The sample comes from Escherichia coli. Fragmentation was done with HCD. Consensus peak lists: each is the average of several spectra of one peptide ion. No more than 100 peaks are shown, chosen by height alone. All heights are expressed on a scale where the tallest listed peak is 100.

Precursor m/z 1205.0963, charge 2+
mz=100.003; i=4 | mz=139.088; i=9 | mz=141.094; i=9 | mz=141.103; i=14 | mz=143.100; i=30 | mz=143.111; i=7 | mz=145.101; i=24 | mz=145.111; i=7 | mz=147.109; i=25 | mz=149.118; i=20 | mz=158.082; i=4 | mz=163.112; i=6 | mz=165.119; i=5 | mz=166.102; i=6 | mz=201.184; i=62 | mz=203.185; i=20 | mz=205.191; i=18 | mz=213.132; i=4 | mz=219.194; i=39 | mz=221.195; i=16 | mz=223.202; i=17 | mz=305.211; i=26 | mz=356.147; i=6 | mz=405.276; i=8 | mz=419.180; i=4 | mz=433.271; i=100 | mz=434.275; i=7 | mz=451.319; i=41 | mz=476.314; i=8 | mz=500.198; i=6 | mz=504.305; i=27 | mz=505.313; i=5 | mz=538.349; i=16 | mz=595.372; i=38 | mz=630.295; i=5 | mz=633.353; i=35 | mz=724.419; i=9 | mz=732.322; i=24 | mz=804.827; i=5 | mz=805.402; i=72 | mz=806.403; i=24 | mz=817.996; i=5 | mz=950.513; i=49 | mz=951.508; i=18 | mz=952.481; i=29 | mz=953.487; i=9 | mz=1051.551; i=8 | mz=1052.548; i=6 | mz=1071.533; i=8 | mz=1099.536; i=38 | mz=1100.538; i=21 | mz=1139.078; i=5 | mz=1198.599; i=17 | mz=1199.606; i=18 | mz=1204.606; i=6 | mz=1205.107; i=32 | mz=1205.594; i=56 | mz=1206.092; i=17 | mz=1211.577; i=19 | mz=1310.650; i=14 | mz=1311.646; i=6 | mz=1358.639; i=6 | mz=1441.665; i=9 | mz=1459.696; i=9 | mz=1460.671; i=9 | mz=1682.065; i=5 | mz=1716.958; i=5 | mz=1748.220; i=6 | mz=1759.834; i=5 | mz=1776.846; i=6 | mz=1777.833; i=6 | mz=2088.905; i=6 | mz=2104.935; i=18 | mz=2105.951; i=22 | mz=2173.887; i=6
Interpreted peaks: 305.211 cleaved tag, 356.147 internal-PEE, 405.276 a1, 433.271 b1, 434.275 b1 13C, 451.319 y1, 476.314 a2, 500.198 internal-PEEGS, 504.305 b2, 505.313 b2 13C, 538.349 y2, 595.372 y3, 633.353 b3, 724.419 y4, 805.402 b5, 806.403 b5 13C, 950.513 y6, 951.508 y6 13C, 952.481 b6, 953.487 b6 13C, 1051.551 y7, 1052.548 y7 13C, 1071.533 a7, 1099.536 b7, 1100.538 b7 13C, 1198.599 b8, 1199.606 b8 13C, 1205.107 p^2, 1205.594 p^2 13C, 1206.092 p^2 13C2, 1211.577 y8, 1310.650 y9, 1311.646 y9 13C, 1358.639 b9, 1441.665 b10-H2O, 1459.696 b10, 1759.834 y13-NH3, 1776.846 y13, 1777.833 y13 13C
Best hit: (itraq8)-QAEGDFFVC(cam)TPEEGSK(itraq8)
Match probability: 0.99
Elemental formula: C91[13C]14H161N25[15N]2O35S
Calculated monoisotopic mass: 2408.1779 Da
Matched intensity: 64%
Bonds covered: 13 of 15
From protein: Quinone-dependent D-lactate dehydrogenase (dld, P06149)
Protein positions: 414-429
Species: Escherichia coli